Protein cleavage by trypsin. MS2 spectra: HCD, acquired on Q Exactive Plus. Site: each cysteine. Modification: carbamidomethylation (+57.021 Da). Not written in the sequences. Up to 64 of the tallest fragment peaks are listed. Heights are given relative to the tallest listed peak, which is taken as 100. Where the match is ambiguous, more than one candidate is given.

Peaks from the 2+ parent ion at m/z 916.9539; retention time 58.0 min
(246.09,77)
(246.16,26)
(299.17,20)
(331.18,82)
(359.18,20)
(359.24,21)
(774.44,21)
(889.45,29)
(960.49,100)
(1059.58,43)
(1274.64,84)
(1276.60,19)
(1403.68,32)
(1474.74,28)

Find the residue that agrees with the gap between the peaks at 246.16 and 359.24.
Observed 113.08, residue mass 113.08, matched to leucine or isoleucine (L/I).

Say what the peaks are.
960.49 [y9], 1274.64 [y12], 331.18 [a4], 246.09 [b3], 1059.58 [y10], 1403.68 [y13], 889.45 [y8], 1474.74 [y14], 246.16 [y2], 359.24 [y3], 774.44 [y7], 299.17 [QVA internal], 359.18 [b4]

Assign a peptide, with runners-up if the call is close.
MGGIAESQVADCIAAIAR
Reliability: 99%

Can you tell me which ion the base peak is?
The signal at m/z 960.49 is annotated y9: the last 9 residues (ADCIAAIAR), charge 1+.